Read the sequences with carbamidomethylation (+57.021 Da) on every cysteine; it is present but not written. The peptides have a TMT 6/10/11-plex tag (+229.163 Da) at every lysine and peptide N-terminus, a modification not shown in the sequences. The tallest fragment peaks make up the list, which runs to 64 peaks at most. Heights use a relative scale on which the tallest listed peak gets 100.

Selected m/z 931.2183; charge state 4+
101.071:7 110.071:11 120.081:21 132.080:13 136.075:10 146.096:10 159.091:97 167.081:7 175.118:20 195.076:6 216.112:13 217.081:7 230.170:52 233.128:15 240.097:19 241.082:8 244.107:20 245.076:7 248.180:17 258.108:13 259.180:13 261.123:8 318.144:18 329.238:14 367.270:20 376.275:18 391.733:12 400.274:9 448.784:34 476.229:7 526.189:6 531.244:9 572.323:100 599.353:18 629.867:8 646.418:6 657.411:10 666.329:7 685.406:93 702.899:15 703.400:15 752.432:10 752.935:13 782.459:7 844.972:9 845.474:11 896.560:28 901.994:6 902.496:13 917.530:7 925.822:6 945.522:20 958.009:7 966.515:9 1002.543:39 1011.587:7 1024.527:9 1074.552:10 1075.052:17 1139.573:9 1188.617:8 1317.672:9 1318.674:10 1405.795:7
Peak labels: 175.118 -> y1 +R | 646.418 -> y3 +NK | 896.560 -> y5 +HI | 448.784 -> y5 2+ | 1011.587 -> y6 +D | 702.899 -> y9 2+ +FFV | 752.432 -> y10 2+ +V | 844.972 -> y12 2+ +GQ | 901.994 -> y13 2+ +N | 966.515 -> y14 2+ +E | 1074.552 -> y16 2+ +TD | 329.238 -> b1 +V | 400.274 -> b2 +A | 572.323 -> b4 +GD | 685.406 -> b5 +L | 782.459 -> b6 +P | 945.522 -> b7 +Y | 1002.543 -> b8 +G | 1188.617 -> b9 +W | 1317.672 -> b10 +E | 958.009 -> y14-NH3 2+ | 657.411 -> a5 | 917.530 -> a7 | 216.112 -> internal GW-CO | 217.081 -> internal TD | 233.128 -> internal PY-CO | 240.097 -> internal EQ-H2O | 244.107 -> internal GW | 245.076 -> internal DE | 258.108 -> internal EQ | 261.123 -> internal PY | 318.144 -> internal PYG | 101.071 -> Q immonium | 110.071 -> H immonium | 120.081 -> F immonium | 136.075 -> Y immonium | 159.091 -> W immonium | 230.170 -> whole tag | 703.400 -> y9 2+ isotope | 752.935 -> y10 2+ isotope | 845.474 -> y12 2+ isotope | 902.496 -> y13 2+ isotope | 1075.052 -> y16 2+ isotope | 1318.674 -> b10 isotope
Best candidate: VAGDLPYGWEQETDENGQVFFVDHINKR - 99%
Mass error: -3.7 ppm | Explained intensity: 81% | Cleavages seen: 19 of 27 | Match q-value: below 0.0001 | Protein: WW domain-containing oxidoreductase (Wwox, Q91WL8) | Residues: 55-82 | Measured neutral mass: 3720.844 Da | Order not shown by the fragments: G3-D4, Q11-E12, T13-D14, G17-Q18, F20-V22, H24-I25, N26-K27

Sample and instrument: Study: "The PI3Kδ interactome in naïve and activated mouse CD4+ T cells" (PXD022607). Taxon: Mus musculus. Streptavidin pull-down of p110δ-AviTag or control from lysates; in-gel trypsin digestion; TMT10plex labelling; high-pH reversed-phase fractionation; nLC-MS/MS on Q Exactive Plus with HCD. Enzyme used for proteolysis: trypsin. Measured on Q Exactive Plus (HCD).